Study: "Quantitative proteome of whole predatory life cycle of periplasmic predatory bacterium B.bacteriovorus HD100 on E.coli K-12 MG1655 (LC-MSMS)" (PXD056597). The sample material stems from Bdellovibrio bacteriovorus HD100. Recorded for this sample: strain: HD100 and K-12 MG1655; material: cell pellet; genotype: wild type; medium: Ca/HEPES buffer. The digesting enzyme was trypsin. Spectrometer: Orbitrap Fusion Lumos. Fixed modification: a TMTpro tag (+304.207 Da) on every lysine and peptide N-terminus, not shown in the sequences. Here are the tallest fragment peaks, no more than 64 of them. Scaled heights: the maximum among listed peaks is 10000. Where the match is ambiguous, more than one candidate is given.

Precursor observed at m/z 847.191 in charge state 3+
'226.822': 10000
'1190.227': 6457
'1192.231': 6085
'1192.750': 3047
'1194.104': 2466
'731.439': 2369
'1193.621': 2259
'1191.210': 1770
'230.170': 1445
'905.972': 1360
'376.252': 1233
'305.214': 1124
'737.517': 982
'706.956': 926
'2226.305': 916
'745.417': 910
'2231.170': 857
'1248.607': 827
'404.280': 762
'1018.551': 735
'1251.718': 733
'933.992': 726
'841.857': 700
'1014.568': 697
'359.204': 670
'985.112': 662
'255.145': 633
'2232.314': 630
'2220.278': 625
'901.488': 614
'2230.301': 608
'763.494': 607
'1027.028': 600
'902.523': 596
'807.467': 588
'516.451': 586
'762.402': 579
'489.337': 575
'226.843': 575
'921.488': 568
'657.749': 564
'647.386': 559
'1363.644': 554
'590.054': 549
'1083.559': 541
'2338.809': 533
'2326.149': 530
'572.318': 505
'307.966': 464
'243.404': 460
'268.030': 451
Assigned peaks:
359.204	y3 +SPR
901.488	y8
1014.568	y9 +L
737.517	b1 +K
706.956	b4 2+ +KNE
763.494	b5 2+ +I
985.112	b9 2+
255.145	y2-NH3
305.214	tag ion
Interpretation: KKNEILQMAVLSPR
Estimated probability: 90%
Modified residues: only the fixed ones
Formula: C95[13C]21H202N24[15N]6O29S
Monoisotopic mass: 2538.5501 Da
Protein: Iron-regulated ABC transporter ATPase subunit SufC (sufC, Q6MRA5)
Protein's organism: Bdellovibrio bacteriovorus